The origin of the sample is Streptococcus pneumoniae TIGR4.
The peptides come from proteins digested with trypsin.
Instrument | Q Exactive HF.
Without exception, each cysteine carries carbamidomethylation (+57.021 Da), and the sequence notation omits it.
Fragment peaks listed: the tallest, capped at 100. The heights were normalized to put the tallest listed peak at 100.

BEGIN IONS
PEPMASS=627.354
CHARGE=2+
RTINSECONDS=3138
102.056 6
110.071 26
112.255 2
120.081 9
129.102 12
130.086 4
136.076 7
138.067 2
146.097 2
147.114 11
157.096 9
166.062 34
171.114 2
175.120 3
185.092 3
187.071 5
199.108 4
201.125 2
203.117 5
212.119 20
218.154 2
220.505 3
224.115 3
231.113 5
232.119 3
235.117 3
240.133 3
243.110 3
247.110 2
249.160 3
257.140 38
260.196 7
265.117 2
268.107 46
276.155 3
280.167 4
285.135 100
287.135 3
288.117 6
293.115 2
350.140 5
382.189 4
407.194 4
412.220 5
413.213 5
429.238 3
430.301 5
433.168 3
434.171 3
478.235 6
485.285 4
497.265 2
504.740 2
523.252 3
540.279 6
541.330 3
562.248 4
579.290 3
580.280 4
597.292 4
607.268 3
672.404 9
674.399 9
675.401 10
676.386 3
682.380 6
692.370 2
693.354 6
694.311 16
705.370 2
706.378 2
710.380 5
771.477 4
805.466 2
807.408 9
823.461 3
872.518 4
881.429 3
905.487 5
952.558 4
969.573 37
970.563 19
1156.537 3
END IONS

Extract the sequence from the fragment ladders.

Precursor m/z 627.354, charge 2+, neutral mass 1252.693 Da.

y ladder (C-terminus first), start = water + proton (19.018):
y1 147.114: +128.096 = K
y2 260.196: +113.082 = L/I
y4 430.301: +170.105 = a gap consistent with A + V, or G + L/I
y6 672.404: +242.103 = a gap consistent with N + Q
y7 771.477: +99.073 = V
y8 872.518: +101.041 = T
y9 969.573: +97.055 = P
From the final y ion to the full peptide (MH+): 284.13 = a gap consistent with F + H

b series, N-terminal end first, starting from the mass of a proton (1.007):
b2 285.135: +284.128 = a gap consistent with F + H
b3 382.189: +97.054 = P
b(n) 881.429: +499.240 = an unread stretch
Going from the last b ion to the whole peptide (MH+ minus water): 354.26 = an unread stretch

The complement of y 430.301 lies 57.02 from b 881.429: G
The complement of y 260.196 lies 113.08 from b 881.429: L/I

What the steps support is <284.128>PTV<242.103>GLLK; they leave the rest open. Mass does not tell L from I, so L stands for either.

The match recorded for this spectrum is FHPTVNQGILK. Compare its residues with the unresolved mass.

FH accounts for the 284.128 gap (calc. 284.127).
NQ accounts for the 242.103 gap (calc. 242.102).
Peptide mass: 1252.693 Da (calculated).

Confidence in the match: high
Identified fragments:
- 110.071: H immonium
- 120.081: F immonium
- 129.102: y1-H2O
- 130.086: y1-NH3
- 147.114: y1
- 171.114: internal-GI
- 199.108: internal-PT
- 201.125: internal-TV
- 235.117: internal-HP
- 243.110: internal-NQ
- 257.140: a2
- 260.196: y2
- 285.135: b2
- 382.189: b3
- 412.220: internal-PTVN
- 413.213: internal-NQGI
- 430.301: y4
- 485.285: y9++
- 540.279: internal-PTVNQ
- 541.330: y5-NH3
- 672.404: y6
- 771.477: y7
- 872.518: y8
- 881.429: b8
- 952.558: y9-NH3
- 969.573: y9